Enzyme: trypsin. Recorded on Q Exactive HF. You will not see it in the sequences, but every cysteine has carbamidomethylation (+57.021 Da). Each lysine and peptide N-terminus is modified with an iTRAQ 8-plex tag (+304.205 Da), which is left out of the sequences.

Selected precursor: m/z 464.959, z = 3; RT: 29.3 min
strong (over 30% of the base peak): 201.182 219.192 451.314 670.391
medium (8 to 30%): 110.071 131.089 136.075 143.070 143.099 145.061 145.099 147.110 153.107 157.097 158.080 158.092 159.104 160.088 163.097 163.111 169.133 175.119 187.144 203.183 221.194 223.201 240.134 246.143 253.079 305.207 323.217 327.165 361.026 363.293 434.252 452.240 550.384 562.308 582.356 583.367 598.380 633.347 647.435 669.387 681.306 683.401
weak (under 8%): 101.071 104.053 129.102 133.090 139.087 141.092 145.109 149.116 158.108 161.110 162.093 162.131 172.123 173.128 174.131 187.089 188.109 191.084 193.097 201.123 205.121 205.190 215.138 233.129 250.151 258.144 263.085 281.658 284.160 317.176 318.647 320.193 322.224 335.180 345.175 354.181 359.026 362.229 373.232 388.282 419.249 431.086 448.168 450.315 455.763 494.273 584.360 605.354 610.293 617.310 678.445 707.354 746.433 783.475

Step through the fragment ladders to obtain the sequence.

Precursor neutral mass is 1391.855 Da (m/z 464.959, charge state 3+).

We read the y series from the C-terminus, starting from water plus a proton (19.018):
y1 451.314: +432.296 = K(+304.21)
y2 550.384: +99.070 = V
y3 647.435: +97.051 = P
How far from the last y ion to MH+? 745.43 = an unread stretch

b series, read from the N-terminus, beginning at a proton (1.007):
b1 434.252: +433.245 = E with the terminal +304.21
b2 562.308: +128.056 = Q
b3 633.347: +71.039 = A
b4 746.433: +113.086 = L/I
End of the b ladder to MH+ - H2O: 628.42 = an unread stretch

The matching sequence is EQALPVK, which has a calculated mass of 1391.860 Da. Note that the steps do not separate L from I.

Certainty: near certain, 99%
Fragment ions:
101.071 → Q immonium
434.252 → b1
451.314 → y1
550.384 → y2
562.308 → b2
605.354 → a3
633.347 → b3
647.435 → y3
746.433 → b4